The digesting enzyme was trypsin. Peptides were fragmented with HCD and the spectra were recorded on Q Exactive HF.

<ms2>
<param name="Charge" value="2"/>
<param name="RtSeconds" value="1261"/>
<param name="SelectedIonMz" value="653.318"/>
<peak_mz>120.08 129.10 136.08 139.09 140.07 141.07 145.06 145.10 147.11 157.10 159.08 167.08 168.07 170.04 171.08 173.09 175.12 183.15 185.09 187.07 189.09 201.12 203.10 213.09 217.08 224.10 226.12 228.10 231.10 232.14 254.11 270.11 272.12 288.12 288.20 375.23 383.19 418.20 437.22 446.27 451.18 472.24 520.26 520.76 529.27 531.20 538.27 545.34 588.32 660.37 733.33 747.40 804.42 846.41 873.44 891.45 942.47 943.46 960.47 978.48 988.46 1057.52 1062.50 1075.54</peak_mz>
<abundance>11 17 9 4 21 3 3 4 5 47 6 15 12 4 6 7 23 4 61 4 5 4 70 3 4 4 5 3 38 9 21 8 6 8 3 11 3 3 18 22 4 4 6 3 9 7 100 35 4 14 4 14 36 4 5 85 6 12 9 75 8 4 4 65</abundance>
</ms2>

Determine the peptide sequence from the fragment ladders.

A neutral mass of 1304.621 Da follows from the precursor at m/z 653.318 with charge 2+.

The y-ion series, read from the C-terminus, with a start of 19.018 (water plus a proton):
y1 175.12: +156.10 = R
y2 288.20: +113.08 = L/I
y3 375.23: +87.03 = S
y4 446.27: +71.04 = A
y5 545.34: +99.07 = V
y6 660.37: +115.03 = D
y7 747.40: +87.03 = S
y8 804.42: +57.02 = G
y9 891.45: +87.03 = S
y10 978.48: +87.03 = S
y11 1075.54: +97.06 = P
How far from the last y ion to MH+? 230.09 = a gap that could be E + T

What the steps support is <gap 230.09>PSSGSDVASLR; they leave the rest open. I and L are not distinguished.

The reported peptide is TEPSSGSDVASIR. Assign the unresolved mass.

Gap 230.09 -> TE (230.090)
Total: 1304.621 Da calculated, 1304.621 Da from the precursor.

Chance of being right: 0.99
Fragment ions:
175.12	y1
288.20	y2
375.23	y3
446.27	y4
545.34	y5
660.37	y6
747.40	y7
804.42	y8
891.45	y9
978.48	y10
1075.54	y11
538.27	y11++
231.10	b2
873.44	y9-H2O
437.22	y9-H2O++
960.47	y10-H2O
1057.52	y11-H2O
529.27	y11-H2O++
213.09	b2-H2O
203.10	a2
141.07	int(AS-H2O)
145.06	int(SG)
157.10	int(PS-CO)
159.08	int(AS)
167.08	int(PS-H2O)
185.09	int(PS)
201.12	int(SI)
254.11	int(PSS-H2O)
272.12	int(PSS)
531.20	int(PSSGSD)